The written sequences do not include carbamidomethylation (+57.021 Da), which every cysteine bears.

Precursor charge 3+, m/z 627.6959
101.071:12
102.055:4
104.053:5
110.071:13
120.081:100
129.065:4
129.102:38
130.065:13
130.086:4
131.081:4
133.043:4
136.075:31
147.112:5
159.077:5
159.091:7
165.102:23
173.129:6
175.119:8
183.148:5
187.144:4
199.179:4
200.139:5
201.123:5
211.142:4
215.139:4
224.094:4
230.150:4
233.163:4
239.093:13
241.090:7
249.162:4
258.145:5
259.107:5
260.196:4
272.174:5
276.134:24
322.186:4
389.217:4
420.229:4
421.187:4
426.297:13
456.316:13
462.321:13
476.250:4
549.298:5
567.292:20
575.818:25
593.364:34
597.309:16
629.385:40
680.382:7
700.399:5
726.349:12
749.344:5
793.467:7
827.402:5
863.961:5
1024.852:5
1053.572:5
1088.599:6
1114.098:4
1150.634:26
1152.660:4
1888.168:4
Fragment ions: y1 +K at 147.112, y2 +I at 260.196, y3 +C at 420.229, y4 +F at 567.292, y5 +I at 680.382, y6 +L at 793.467, y8 +PY at 1053.572, y9 +P at 1150.634, y9(2+) at 575.818, b2 +FQ at 276.134, b3 +L at 389.217, b9 at 1088.599, y1-H2O at 129.102, y1-NH3 at 130.086, b2-NH3 at 259.107, LP-CO internal at 183.148, LT-CO internal at 187.144, LP internal at 211.142, LT internal at 215.139, TK internal at 230.150, IFC internal at 421.187, LTKL internal at 456.316, imm Q at 101.071, imm F at 120.081, imm C(cam) at 133.043, imm Y at 136.075
ID: FQLTKLPPYLIFCIK (high, 99%)
Mods: only the fixed ones
Calculated mass: 1880.0634 Da
Mass error: +1.3 ppm
Share of listed intensity explained: 53%
Bonds covered: 10 of 14
Protein match: Ubiquitin carboxyl-terminal hydrolase 39 (USP39, Q53GS9)
Position in protein: 441-455
Species: Homo sapiens
Order taken from the database: F1-Q2, T4-L6, P8-Y9

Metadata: The analysed material came from Homo sapiens. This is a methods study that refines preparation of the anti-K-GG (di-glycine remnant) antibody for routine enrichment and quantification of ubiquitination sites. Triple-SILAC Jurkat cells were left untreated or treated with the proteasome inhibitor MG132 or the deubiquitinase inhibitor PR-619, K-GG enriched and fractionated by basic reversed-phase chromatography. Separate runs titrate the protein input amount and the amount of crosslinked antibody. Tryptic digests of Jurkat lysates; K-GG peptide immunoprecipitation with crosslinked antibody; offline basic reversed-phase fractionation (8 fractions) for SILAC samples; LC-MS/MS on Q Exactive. Recorded for this sample: extract: K-GG peptide immunoprecipitation; dose: 15 mg protein input. For digestion, trypsin was used. MS2 fragmentation method: HCD.